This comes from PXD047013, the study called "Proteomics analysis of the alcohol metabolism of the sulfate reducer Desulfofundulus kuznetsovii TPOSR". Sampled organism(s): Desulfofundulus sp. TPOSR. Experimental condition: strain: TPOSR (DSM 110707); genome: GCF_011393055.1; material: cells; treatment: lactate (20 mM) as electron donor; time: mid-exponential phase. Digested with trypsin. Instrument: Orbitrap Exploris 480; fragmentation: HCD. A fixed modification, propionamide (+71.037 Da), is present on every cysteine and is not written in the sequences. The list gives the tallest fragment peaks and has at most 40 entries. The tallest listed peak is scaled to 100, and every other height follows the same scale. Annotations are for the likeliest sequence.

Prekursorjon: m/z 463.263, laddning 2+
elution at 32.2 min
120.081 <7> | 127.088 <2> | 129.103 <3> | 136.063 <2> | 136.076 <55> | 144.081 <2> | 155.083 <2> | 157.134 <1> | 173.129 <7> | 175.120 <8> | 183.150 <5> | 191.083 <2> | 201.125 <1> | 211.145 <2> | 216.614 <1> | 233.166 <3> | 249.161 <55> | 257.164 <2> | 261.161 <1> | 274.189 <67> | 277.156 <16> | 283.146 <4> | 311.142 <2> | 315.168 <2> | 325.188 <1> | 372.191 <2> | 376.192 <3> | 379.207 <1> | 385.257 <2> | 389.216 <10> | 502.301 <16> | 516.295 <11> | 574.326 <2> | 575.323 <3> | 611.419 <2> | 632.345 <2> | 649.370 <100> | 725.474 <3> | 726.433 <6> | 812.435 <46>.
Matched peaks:
ion	m/z
y5	649.370
y2	274.189
immonium Y	136.076
a2	249.161
y6	812.435
y4	502.301
b2	277.156
y3	389.216
y1	175.120
immonium F	120.081
internal-YF-CO	283.146
internal-FI-CO	233.166
internal-YF	311.142
y2-NH3	257.164
y3-NH3	372.191
y5-NH3	632.345
internal-FI	261.161
y5++	325.188
Peptide: IYFIDVR
Estimated confidence: 0.99
Modified residues: none; Calculated monoisotopic mass: 924.5069 Da; Bond coverage: 6 of 6; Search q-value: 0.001; Observed mass: 924.511 Da; Cleavage: one end was not made by the enzyme; Order taken from the database: none